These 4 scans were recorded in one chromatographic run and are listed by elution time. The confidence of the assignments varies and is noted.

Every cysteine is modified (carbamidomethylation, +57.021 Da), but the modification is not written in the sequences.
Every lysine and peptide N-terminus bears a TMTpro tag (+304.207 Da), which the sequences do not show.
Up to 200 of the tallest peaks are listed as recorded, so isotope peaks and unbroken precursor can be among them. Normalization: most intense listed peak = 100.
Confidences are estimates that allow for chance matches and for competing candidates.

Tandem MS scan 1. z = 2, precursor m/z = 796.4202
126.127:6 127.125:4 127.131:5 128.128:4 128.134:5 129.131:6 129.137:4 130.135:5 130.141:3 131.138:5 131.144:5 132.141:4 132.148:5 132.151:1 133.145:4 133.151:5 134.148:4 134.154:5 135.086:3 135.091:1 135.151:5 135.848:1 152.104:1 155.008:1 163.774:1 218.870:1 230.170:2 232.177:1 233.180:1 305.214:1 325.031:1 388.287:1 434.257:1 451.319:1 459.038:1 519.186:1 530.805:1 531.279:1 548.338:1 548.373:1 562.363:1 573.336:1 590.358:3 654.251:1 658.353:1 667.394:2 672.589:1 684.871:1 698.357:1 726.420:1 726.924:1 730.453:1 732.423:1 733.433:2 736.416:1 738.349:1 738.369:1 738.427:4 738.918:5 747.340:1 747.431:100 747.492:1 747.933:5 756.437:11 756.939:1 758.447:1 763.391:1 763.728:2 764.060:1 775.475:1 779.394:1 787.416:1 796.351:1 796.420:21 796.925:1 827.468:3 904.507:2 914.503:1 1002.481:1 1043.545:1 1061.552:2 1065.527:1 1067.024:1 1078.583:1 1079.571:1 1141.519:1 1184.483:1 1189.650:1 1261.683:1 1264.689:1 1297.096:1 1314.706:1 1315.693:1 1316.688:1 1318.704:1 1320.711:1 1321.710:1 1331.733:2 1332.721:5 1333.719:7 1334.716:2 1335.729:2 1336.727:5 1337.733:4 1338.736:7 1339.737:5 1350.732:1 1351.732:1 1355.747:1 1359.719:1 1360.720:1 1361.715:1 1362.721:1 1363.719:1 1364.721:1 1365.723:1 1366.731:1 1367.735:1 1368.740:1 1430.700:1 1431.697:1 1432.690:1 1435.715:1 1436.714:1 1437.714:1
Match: ERPAS(+79.97)SEK, 85%
Cleavages seen: 5 of 7; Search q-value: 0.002; Observed mass: 1590.826 Da
Peak annotations: 126.127 is reporter ion | 127.125 is reporter ion | 127.131 is reporter ion | 128.128 is reporter ion | 128.134 is reporter ion | 129.131 is reporter ion | 129.137 is reporter ion | 130.135 is reporter ion | 130.141 is reporter ion | 131.138 is reporter ion | 131.144 is reporter ion | 132.141 is reporter ion | 132.148 is reporter ion | 132.151 is reporter ion | 133.145 is reporter ion | 133.151 is reporter ion | 134.148 is reporter ion | 134.154 is reporter ion | 135.151 is reporter ion | 305.214 is tag ion | 434.257 is b1 | 451.319 is y1 | 530.805 is y7-H3PO4²⁺ | 562.363 is a2 | 573.336 is b2-NH3 | 590.358 is b2 | 667.394 is y3 | 730.453 is a4 | 736.416 is y4-H3PO4 | 747.431 is parent-H3PO4²⁺ | 747.933 is parent-H3PO4²⁺+i | 758.447 is b4 | 787.416 is parent-H2O²⁺ | 796.420 is parent²⁺ | 796.925 is parent²⁺+i | 827.468 is b5-H3PO4 | 904.507 is y6-H3PO4 | 914.503 is b6-H3PO4 | 1002.481 is y6 | 1043.545 is b7-H3PO4 | 1141.519 is b7

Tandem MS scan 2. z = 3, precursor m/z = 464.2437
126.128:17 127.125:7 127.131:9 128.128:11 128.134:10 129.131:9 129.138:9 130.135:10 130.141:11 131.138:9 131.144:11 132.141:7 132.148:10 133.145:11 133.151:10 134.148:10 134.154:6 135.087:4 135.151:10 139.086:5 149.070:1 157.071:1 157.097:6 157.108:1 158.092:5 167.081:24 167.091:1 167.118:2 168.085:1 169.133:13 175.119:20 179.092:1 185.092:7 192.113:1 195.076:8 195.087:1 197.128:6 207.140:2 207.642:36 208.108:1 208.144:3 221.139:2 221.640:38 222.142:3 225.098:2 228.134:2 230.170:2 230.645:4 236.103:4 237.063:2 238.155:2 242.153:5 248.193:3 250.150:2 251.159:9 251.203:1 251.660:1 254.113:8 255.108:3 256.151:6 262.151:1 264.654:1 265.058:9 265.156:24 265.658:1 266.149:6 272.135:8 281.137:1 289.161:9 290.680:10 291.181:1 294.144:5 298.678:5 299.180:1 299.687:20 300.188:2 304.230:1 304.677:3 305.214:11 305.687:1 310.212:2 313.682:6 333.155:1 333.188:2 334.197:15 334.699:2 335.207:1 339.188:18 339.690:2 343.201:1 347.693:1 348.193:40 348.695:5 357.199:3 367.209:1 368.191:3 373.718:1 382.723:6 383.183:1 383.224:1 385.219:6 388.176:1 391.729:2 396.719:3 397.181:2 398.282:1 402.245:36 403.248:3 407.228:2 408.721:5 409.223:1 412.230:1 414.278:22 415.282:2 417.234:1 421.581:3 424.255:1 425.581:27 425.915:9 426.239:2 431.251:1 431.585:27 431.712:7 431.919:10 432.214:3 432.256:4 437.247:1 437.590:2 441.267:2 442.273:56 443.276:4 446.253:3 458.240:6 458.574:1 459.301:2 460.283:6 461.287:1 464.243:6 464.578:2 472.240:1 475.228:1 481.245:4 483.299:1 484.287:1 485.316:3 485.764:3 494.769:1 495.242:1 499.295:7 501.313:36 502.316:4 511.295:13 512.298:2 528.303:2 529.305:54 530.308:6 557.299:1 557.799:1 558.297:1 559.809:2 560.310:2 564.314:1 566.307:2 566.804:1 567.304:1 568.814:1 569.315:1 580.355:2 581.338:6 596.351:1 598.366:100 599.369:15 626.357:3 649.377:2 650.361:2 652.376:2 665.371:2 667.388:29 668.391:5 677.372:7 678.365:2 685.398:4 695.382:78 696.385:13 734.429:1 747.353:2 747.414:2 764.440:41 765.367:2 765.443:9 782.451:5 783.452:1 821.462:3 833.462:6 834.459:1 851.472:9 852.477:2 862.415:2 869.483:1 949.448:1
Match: HSPS(+79.97)PVLNR, 99%
Cleavages seen: 8 of 8; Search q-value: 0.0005; Observed mass: 1389.709 Da
Peak annotations: 126.128 is reporter ion | 127.125 is reporter ion | 127.131 is reporter ion | 128.128 is reporter ion | 128.134 is reporter ion | 129.131 is reporter ion | 129.138 is reporter ion | 130.135 is reporter ion | 130.141 is reporter ion | 131.138 is reporter ion | 131.144 is reporter ion | 132.141 is reporter ion | 132.148 is reporter ion | 133.145 is reporter ion | 133.151 is reporter ion | 134.148 is reporter ion | 134.154 is reporter ion | 135.151 is reporter ion | 157.097 is internal SP-CO | 157.108 is y1-H2O | 158.092 is y1-NH3 | 167.081 is internal SP-H2O | 168.085 is internal SP-H2O+i | 169.133 is internal PV-CO | 175.119 is y1 | 185.092 is internal SP | 197.128 is internal PV | 221.640 is b1²⁺ | 222.142 is b1²⁺+i | 228.134 is internal LN | 237.063 is internal PS(+79.97)-CO | 251.159 is y4²⁺ | 251.660 is y4²⁺+i | 256.151 is b2-H2O²⁺ | 265.058 is internal PS(+79.97) | 265.156 is b2²⁺ | 265.658 is b2²⁺+i | 272.135 is y2-NH3 | 289.161 is y2 | 299.687 is y5²⁺ | 300.188 is y5²⁺+i | 304.677 is b3-H2O²⁺ | 305.214 is tag ion | 310.212 is internal PVL | 313.682 is b3²⁺ | 334.197 is y6-H3PO4²⁺ | 334.699 is y6-H3PO4²⁺+i | 348.193 is b4-H3PO4²⁺ | 348.695 is b4-H3PO4²⁺+i | 382.723 is y7-H3PO4²⁺ | 383.183 is y6²⁺ | 383.224 is y7-H3PO4²⁺+i | 385.219 is y3-NH3 | 388.176 is b4-H2O²⁺ | 396.719 is b5-H3PO4²⁺ | 397.181 is b4²⁺ | 402.245 is y3 | 403.248 is y3+i | 414.278 is a1 | 415.282 is a1+i | 424.255 is internal PVLN | 426.239 is y8-H3PO4²⁺ | 431.585 is parent-H3PO4³⁺ | 431.712 is y7²⁺ | 431.919 is parent-H3PO4³⁺+i | 432.214 is y7²⁺+i | 432.256 is parent-H3PO4³⁺+2i | 442.273 is b1 | 443.276 is b1+i | 446.253 is b6-H3PO4²⁺ | 458.240 is parent-H2O³⁺ | 458.574 is parent-H2O³⁺+i | 464.243 is parent³⁺ | 464.578 is parent³⁺+i | 475.228 is y8²⁺ | 483.299 is y4-H2O | 484.287 is y4-NH3 | 495.242 is b6²⁺ | 501.313 is y4 | 502.316 is y4+i | 511.295 is b2-H2O | 512.298 is b2-H2O+i | 529.305 is b2 | 530.308 is b2+i | 581.338 is y5-NH3 | 598.366 is y5 | 599.369 is y5+i | 626.357 is b3 | 667.388 is y6-H3PO4 | 668.391 is y6-H3PO4+i | 695.382 is b4-H3PO4 | 696.385 is b4-H3PO4+i | 747.353 is y6-H2O | 764.440 is y7-H3PO4 | 765.367 is y6 | 765.443 is y7-H3PO4+i | 851.472 is y8-H3PO4 | 852.477 is y8-H3PO4+i | 862.415 is y7 | 949.448 is y8

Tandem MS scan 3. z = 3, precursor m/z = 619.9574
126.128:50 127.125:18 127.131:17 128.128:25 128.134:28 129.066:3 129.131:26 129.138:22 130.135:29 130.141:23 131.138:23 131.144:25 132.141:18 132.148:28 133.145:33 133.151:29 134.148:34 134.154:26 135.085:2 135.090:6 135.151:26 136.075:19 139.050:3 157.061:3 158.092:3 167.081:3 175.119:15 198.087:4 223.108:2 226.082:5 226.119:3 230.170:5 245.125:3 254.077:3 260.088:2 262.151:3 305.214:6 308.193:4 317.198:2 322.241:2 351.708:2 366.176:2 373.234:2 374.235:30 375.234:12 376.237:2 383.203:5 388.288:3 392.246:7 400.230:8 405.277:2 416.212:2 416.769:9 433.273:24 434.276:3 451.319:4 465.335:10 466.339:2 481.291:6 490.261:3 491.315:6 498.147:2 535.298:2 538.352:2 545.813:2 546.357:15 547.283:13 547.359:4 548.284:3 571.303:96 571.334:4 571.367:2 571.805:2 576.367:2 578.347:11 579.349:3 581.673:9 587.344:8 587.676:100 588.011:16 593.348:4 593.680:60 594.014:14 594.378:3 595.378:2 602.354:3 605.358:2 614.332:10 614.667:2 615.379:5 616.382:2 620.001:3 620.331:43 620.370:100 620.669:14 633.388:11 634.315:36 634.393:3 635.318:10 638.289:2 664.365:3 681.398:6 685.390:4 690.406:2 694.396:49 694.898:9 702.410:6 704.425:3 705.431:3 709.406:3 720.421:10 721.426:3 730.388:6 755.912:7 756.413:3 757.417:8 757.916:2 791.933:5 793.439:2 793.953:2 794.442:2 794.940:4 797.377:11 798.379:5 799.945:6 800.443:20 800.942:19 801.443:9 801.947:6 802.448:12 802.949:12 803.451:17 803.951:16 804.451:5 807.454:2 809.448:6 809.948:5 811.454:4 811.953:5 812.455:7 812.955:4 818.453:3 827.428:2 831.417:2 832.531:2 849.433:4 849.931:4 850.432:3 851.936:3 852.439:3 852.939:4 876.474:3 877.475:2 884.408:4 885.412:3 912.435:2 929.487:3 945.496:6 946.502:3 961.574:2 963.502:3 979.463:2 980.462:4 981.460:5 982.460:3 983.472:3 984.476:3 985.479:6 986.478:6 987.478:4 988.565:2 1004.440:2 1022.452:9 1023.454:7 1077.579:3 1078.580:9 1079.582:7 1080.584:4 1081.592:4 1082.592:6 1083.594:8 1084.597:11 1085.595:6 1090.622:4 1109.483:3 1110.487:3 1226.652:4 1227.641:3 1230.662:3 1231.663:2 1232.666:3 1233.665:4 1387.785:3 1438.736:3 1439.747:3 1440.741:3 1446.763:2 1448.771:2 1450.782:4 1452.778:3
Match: QLSSS(+79.97)SSYSGDISR, 40%; alternatively QLSSSS(+79.97)SYSGDISR, 40%; alternatively QLSS(+79.97)SSSYSGDISR, 15%
The doubt is over which residue is modified.
Observed mass: 1856.850 Da
Peak annotations (best match): 126.128 is reporter ion | 127.125 is reporter ion | 127.131 is reporter ion | 128.128 is reporter ion | 128.134 is reporter ion | 129.131 is reporter ion | 129.138 is reporter ion | 130.135 is reporter ion | 130.141 is reporter ion | 131.138 is reporter ion | 131.144 is reporter ion | 132.141 is reporter ion | 132.148 is reporter ion | 133.145 is reporter ion | 133.151 is reporter ion | 134.148 is reporter ion | 134.154 is reporter ion | 135.151 is reporter ion | 136.075 is Imm-Y | 158.092 is y1-NH3 | 175.119 is y1 | 245.125 is y2-NH3 | 260.088 is internal SGD | 262.151 is y2 | 305.214 is tag ion | 405.277 is a1 | 433.273 is b1 | 434.276 is b1+i | 490.261 is y4 | 546.357 is b2 | 547.283 is y5 | 547.359 is b2+i | 548.284 is y5+i | 615.379 is b3-H2O | 616.382 is b3-H2O+i | 633.388 is b3 | 634.315 is y6 | 634.393 is b3+i | 635.318 is y6+i | 702.410 is b4-H2O | 720.421 is b4 | 721.426 is b4+i | 797.377 is y7 | 798.379 is y7+i | 876.474 is b6-H3PO4 | 877.475 is b6-H3PO4+i | 884.408 is y8 | 885.412 is y8+i | 963.502 is b7-H3PO4

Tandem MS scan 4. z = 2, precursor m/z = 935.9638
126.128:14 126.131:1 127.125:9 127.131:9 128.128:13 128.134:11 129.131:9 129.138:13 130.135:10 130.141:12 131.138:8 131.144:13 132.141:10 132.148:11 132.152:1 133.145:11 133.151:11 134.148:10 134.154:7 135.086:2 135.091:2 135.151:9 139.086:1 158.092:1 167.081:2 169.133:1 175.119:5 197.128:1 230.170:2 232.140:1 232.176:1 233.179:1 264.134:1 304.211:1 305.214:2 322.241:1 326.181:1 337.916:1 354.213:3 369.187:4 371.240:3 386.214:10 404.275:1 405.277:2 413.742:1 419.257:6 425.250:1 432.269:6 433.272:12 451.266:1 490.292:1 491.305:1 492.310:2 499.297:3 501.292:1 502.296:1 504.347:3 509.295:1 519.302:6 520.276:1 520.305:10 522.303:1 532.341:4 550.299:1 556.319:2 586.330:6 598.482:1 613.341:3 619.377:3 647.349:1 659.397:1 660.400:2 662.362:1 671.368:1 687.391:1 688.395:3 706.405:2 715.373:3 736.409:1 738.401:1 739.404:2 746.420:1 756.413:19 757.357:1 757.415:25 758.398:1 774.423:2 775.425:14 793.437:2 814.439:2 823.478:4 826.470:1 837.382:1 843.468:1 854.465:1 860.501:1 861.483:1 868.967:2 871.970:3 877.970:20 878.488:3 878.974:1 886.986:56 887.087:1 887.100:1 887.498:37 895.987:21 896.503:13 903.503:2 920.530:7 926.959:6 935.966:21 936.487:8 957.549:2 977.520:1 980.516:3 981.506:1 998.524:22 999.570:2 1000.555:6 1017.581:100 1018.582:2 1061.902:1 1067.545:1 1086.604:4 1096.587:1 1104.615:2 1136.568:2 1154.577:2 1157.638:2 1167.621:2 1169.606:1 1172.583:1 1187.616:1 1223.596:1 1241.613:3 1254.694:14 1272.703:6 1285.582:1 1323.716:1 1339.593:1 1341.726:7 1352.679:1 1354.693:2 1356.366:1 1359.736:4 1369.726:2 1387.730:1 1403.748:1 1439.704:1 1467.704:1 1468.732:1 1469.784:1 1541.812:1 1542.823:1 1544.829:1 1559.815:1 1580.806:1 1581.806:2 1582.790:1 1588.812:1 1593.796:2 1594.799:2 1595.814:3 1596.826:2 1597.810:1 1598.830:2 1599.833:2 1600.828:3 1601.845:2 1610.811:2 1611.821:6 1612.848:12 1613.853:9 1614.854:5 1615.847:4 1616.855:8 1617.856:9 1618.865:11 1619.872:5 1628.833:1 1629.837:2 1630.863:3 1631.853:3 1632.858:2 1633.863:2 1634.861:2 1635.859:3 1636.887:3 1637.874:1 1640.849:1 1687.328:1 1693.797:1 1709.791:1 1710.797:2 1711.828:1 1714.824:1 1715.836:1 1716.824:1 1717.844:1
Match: NISSS(+79.97)PSVESLPGGR, 95%
Cleavages seen: 12 of 14; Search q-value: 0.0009; Observed mass: 1869.913 Da
Peak annotations: 126.128 is reporter ion | 126.131 is reporter ion | 127.125 is reporter ion | 127.131 is reporter ion | 128.128 is reporter ion | 128.134 is reporter ion | 129.131 is reporter ion | 129.138 is reporter ion | 130.135 is reporter ion | 130.141 is reporter ion | 131.138 is reporter ion | 131.144 is reporter ion | 132.141 is reporter ion | 132.148 is reporter ion | 132.152 is reporter ion | 133.145 is reporter ion | 133.151 is reporter ion | 134.148 is reporter ion | 134.154 is reporter ion | 135.151 is reporter ion | 158.092 is y1-NH3 | 175.119 is y1 | 232.140 is y2 | 305.214 is tag ion | 369.187 is y4-NH3 | 386.214 is y4 | 419.257 is b1 | 499.297 is y5 | 504.347 is a2 | 532.341 is b2 | 586.330 is y6 | 619.377 is b3 | 688.395 is b4-H2O | 706.405 is b4 | 715.373 is y7 | 775.425 is b5-H3PO4 | 814.439 is y8 | 926.959 is parent-H2O²⁺ | 935.966 is parent²⁺ | 980.516 is y10-H2O | 981.506 is y10-NH3 | 998.524 is y10 | 1067.545 is y11-H3PO4 | 1154.577 is y12-H3PO4 | 1187.616 is b9-H3PO4 | 1241.613 is y13-H3PO4 | 1339.593 is y13 | 1354.693 is y14-H3PO4 | 1387.730 is b11-H3PO4 | 1467.704 is b11-H2O | 1541.812 is b13-H3PO4 | 1542.823 is b13-H3PO4+i | 1598.830 is b14-H3PO4 | 1599.833 is b14-H3PO4+i | 1600.828 is b14-H3PO4+2i

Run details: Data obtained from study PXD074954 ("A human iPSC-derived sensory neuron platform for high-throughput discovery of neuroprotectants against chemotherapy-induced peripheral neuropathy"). The sample was sourced from Homo sapiens. Sample conditions: run type: fraction series; extract: Fe-NTA phosphopeptide enrichment; fraction: 23. The proteins had been digested by trypsin. Fragmentation was carried out by HCD, with Orbitrap Ascend as the instrument.